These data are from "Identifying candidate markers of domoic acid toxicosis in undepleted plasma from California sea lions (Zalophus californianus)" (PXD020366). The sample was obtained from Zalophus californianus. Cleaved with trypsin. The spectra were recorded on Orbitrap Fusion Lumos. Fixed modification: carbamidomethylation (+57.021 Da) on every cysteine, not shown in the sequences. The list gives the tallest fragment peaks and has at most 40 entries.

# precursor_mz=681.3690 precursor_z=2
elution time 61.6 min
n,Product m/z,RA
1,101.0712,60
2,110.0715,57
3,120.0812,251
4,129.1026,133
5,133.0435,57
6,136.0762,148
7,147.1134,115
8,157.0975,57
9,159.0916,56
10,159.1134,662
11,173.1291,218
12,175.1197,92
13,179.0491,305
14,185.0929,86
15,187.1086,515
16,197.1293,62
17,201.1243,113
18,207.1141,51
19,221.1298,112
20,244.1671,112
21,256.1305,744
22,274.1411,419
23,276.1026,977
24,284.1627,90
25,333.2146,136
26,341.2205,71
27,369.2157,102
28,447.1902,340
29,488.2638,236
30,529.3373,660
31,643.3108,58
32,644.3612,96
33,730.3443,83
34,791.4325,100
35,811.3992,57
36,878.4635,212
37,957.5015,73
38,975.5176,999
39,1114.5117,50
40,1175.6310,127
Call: SVSLPSFDPVSVK
Chance of being right: 99%
Modified residues: none
Formula: C62H100N14O20
Theoretical neutral mass: 1360.7238 Da
Precursor error: -0.3 ppm
Matched intensity: 74%
Bonds covered: 9 of 12
Protein: Apolipoprotein B-100 isoform X1 (APOB, A0A6J2FF83)
Neutral mass: 1360.723 Da
Annotated peaks: {"120.0812": "F immonium", "129.1026": "y1-H2O", "147.1134": "y1", "157.0975": "int PS-CO", "159.1134": "a2", "173.1291": "int SL-CO", "185.0929": "int PS", "187.1086": "b2", "197.1293": "int PV", "201.1243": "int SL", "256.1305": "b3-H2O", "274.1411": "b3", "284.1627": "int PVS", "333.2146": "y3", "369.2157": "b4-H2O", "447.1902": "int PSFD", "488.2638": "y9(2+)", "529.3373": "y5", "643.3108": "int PSFDPV", "644.3612": "y6", "791.4325": "y7", "878.4635": "y8", "957.5015": "y9-H2O", "975.5176": "y9", "1175.6310": "y11"}